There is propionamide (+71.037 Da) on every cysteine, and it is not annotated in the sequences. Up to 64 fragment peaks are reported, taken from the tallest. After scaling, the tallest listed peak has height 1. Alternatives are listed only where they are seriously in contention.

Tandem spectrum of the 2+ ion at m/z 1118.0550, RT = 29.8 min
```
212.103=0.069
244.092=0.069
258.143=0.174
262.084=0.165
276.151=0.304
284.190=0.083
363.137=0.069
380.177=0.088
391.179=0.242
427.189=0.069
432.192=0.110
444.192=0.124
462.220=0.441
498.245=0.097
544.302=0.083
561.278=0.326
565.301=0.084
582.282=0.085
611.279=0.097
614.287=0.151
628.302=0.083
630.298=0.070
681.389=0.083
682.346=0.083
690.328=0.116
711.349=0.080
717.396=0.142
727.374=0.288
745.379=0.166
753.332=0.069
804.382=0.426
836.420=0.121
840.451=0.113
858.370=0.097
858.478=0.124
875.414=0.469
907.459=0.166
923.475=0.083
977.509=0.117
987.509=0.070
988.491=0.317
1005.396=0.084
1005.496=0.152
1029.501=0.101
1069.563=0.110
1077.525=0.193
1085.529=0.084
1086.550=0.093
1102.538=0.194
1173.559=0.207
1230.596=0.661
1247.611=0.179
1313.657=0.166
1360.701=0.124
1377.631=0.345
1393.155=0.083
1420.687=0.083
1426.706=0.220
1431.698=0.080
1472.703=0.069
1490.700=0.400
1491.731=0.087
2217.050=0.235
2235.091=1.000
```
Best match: LGINM(+15.99)TVLM(+15.99)GANIANEVADEK, probability 0.99
Formula: C93H159N25O34S2 | Precursor mass error: +1.4 ppm | Share of listed intensity explained: 73% | Bonds covered: 13 of 20 | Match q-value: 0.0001 | Precursor neutral mass: 2234.095 Da | Residues the ladder does not order: L1-V7, E20-K21
Assigned peaks: 276.151 -> y2 +EK, 391.179 -> y3 +D, 462.220 -> y4 +A, 561.278 -> y5 +V, 690.328 -> y6 +E, 804.382 -> y7 +N, 875.414 -> y8 +A, 988.491 -> y9 +I, 1102.538 -> y10 +N, 1173.559 -> y11 +A, 1230.596 -> y12 +G, 1377.631 -> y13 +M(+15.99), 1490.700 -> y14 +L, 745.379 -> b7, 858.478 -> b8 +L, 1005.496 -> b9 +M(+15.99), 1247.611 -> b12 +GAN, 1360.701 -> b13 +I, 258.143 -> y2-H2O, 858.370 -> y8-NH3, 1085.529 -> y10-NH3, 1426.706 -> y14-CH4SO, 1472.703 -> y14-H2O, 628.302 -> b6-H2O, 681.389 -> b7-CH4SO, 727.374 -> b7-H2O, 840.451 -> b8-H2O, 987.509 -> b9-H2O, 1069.563 -> b11-CH4SO, 717.396 -> a7, 977.509 -> a9, 2235.091 -> precursor, 244.092 -> int(NE), 262.084 -> int(NM(+15.99)), 432.192 -> int(GINM(+15.99))

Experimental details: Material from Dicentrarchus labrax was analysed. The study tests how high pressure processing (600 MPa, 25 °C, 5 min) affects the quality and shelf life of European sea bass fillets stored at 2 °C, compared with unprocessed control fillets. Label-free SWATH-MS proteomics was run on pooled myofibrillar and sarcoplasmic protein extracts from control and processed fillets after short-term and long-term storage. Myofibrillar (Tris/DTT/SDS) or sarcoplasmic (Tris) muscle extracts, acrylamide alkylation, short-GeLC in-gel trypsin digestion, C18 cleanup; nanoLC ChromXP C18 45 min gradient, TripleTOF 5600, IDA library of pooled mixture then SWATH per pool. Recorded for this sample: run type: pooled QC. Peptides were produced with trypsin as the protease. MS/MS acquired on TripleTOF 5600.